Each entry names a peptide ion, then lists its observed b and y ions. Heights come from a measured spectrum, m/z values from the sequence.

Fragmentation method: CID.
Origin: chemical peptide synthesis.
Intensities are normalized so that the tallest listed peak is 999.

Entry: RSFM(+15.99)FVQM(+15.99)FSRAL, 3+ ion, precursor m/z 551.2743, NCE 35
180.124|2 y3^2
196.108|1 b3^2
203.139|41 y2
223.640|6 y4^2
244.140|15 b2
269.626|35 b4^2
297.174|23 y5^2
343.160|73 b5^2
359.240|155 y3
370.692|111 y6^2
391.209|82 b3
392.694|332 b6^2
434.721|298 y7^2
446.272|253 y4
456.723|102 b7^2
484.255|258 y8^2
530.241|560 b8^2
538.244|113 b4
593.341|283 y5
603.775|172 b9^2
631.307|31 y10^2
647.291|114 b10^2
685.313|296 b5
704.841|23 y11^2
725.342|293 b11^2
740.376|240 y6
748.357|8 y12^2
760.860|999 b12^2
784.381|202 b6
868.435|296 y7
912.440|57 b7
967.503|11 y8
1059.475|16 b8
1114.571|2 y9

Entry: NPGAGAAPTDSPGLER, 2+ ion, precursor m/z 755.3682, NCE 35
212.103|1 b2
269.124|17 b3
304.162|7 y2
340.162|33 b4
397.183|23 b5
417.246|3 y3
468.220|92 b6
474.267|6 y4
486.243|19 y9^2
521.762|46 y10^2
539.257|287 b7
571.320|64 y5
585.791|4 y12^2
621.310|10 y13^2
636.310|5 b8
649.820|63 y14^2
658.352|153 y6
698.347|337 y15^2
737.358|73 b9
773.379|19 y7
852.385|71 b10
874.427|12 y8
939.417|32 b11
971.479|999 y9
1036.469|3 b12
1042.516|302 y10
1093.491|2 b13
1113.553|75 y11
1170.575|200 y12
1206.575|9 b14
1241.612|52 y13
1298.634|21 y14
1335.618|12 b15

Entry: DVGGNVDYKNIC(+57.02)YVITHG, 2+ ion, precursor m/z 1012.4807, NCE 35
314.146|177 y3
329.146|22 b4
427.230|236 y4
443.188|121 b5
526.298|153 y5
542.257|165 b6
588.288|21 b11^2
657.284|176 b7
668.304|71 b12^2
684.342|101 y11^2
689.362|161 y6
749.835|115 b13^2
791.390|121 y13^2
799.369|165 b14^2
820.347|204 b8
848.412|98 y14^2
849.392|490 y7
855.911|39 b15^2
876.922|133 y15^2
905.433|639 y16^2
906.435|159 b16^2
948.442|159 b9
954.967|999 y17^2
962.476|226 y8
974.965|277 b17^2
1062.485|101 b10
1076.519|537 y9
1175.569|286 b11
1204.614|454 y10
1335.600|108 b12
1367.678|770 y11
1482.705|501 y12
1498.663|116 b13
1581.773|98 y13
1597.732|260 b14
1695.816|15 y14
1710.816|383 b15
1752.837|5 y15
1809.859|13 y16
1811.863|238 b16
1908.927|1 y17

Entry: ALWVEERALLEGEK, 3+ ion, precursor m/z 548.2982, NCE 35
167.092|1 y3^2
185.128|124 b2
231.613|1 y4^2
276.155|3 y2
288.155|6 y5^2
333.177|22 y3
344.697|14 y6^2
371.208|100 b3
380.216|2 y7^2
442.735|96 b7^2
458.267|22 y8^2
462.219|41 y4
470.276|54 b4
478.253|56 b8^2
575.304|130 y5
587.309|151 y10^2
599.319|22 b5
636.843|339 y11^2
655.859|24 b11^2
684.370|7 b12^2
688.388|48 y6
729.883|999 y12^2
748.891|6 b13^2
759.425|36 y7
786.425|28 y13^2
884.462|6 b7
915.526|1 y8
955.500|39 b8
1044.568|1 y9
1068.584|9 b9
1173.611|1 y10
1181.668|1 b10
1310.710|1 b11
1367.732|1 b12

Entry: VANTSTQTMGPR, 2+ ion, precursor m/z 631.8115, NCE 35
272.172|244 y2
285.156|84 b3
329.193|999 y3
345.174|104 y6^2
386.203|257 b4
439.213|37 y8^2
460.234|398 y4
473.235|173 b5
489.737|32 y9^2
546.759|828 y10^2
561.281|500 y5
574.283|303 b6
582.277|290 y11^2
689.340|372 y6
702.342|153 b7
790.388|968 y7
803.389|164 b8
877.420|743 y8
934.430|522 b9
978.467|333 y9
991.451|234 b10
1088.504|43 b11
1092.510|204 y10
1163.547|26 y11

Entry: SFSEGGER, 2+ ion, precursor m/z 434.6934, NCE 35
175.119|39 y1
235.108|379 b2
274.127|25 y5^2
304.162|43 y2
317.643|33 y6^2
322.140|67 b3
361.183|37 y3
391.177|40 y7^2
418.204|170 y4
451.182|29 b4
508.204|10 b5
547.247|98 y5
565.225|7 b6
634.279|999 y6
694.268|7 b7
781.348|4 y7

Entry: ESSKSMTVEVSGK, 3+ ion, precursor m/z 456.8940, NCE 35
146.087|1 y3^2
147.113|9 y1
195.621|15 y4^2
204.134|89 y2
217.082|4 b2
260.124|85 b5^2
260.142|85 y5^2
291.166|161 y3
304.114|22 b3
309.676|318 y6^2
360.200|211 y7^2
376.168|18 b7^2
390.235|387 y4
425.702|36 b8^2
425.721|36 y8^2
469.237|12 y9^2
490.224|21 b9^2
519.241|999 b5
519.277|999 y5
533.284|27 y10^2
539.758|9 b10^2
576.800|68 y11^2
583.274|7 b11^2
611.785|17 b12^2
618.346|350 y6
620.316|47 y12^2
650.281|7 b6
719.393|193 y7
751.329|17 b7
850.398|4 b8
850.434|4 y8
937.466|1 y9
979.440|2 b9

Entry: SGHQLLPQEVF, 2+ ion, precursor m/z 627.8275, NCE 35
265.155|28 y2
282.120|4 b3
367.203|2 b7^2
394.197|12 y3
410.178|10 b4
431.233|1 b8^2
495.754|189 b9^2
522.256|14 y4
523.262|91 b5
545.288|999 b10^2
584.311|2 y10^2
619.309|697 y5
636.346|451 b6
732.393|52 y6
733.399|26 b7
845.477|5 y7
861.458|45 b8
973.535|7 y8
990.500|81 b9
1089.569|17 b10

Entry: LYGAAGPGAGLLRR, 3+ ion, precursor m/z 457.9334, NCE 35
166.114|4 y2^2
175.119|11 y1
222.656|1 y3^2
277.155|999 b2
279.198|12 y4^2
307.708|2 y5^2
331.220|1 y2
334.176|132 b3
343.227|4 y6^2
405.213|179 b4
420.264|179 y8^2
448.775|853 y9^2
476.250|138 b5
533.272|23 b6
557.388|7 y4
599.341|5 b13^2
614.410|5 y5
629.854|544 y13^2
630.325|575 b7
685.447|2 y6
687.346|5 b8
742.468|2 y7
758.383|1 b9
815.405|2 b10
839.521|1 y8

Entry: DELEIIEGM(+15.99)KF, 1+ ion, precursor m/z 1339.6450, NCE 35
441.217|169 y3
487.203|407 b4
498.238|597 y4
600.288|593 b5
627.281|699 y5
713.372|441 b6
740.365|632 y6
842.414|525 b7
853.449|527 y7
899.436|615 b8
982.491|999 y8
1046.471|480 b9
1095.575|459 y9
1174.566|330 b10
1224.618|643 y10

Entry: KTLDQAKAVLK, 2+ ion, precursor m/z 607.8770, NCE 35
230.150|13 b2
260.197|65 y2
315.221|10 y6^2
329.182|20 b6^2
343.234|26 b3
359.265|46 y3
379.250|11 y7^2
393.229|8 b7^2
428.748|20 b8^2
430.302|79 y4
436.764|30 y8^2
458.261|206 b4
478.282|67 b9^2
493.306|94 y9^2
534.824|271 b10^2
543.830|999 y10^2
558.397|251 y5
586.320|151 b5
629.434|78 y6
657.357|178 b6
757.493|244 y7
785.452|125 b7
856.489|58 b8
872.520|130 y8
955.557|180 b9
985.604|149 y9
1068.641|507 b10
1086.652|228 y10

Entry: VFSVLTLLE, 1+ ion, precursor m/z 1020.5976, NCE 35
475.276|34 y4
546.329|83 b5
588.360|25 y5
647.376|175 b6
687.429|81 y6
760.460|842 b7
774.461|222 y7
873.544|999 b8
921.529|236 y8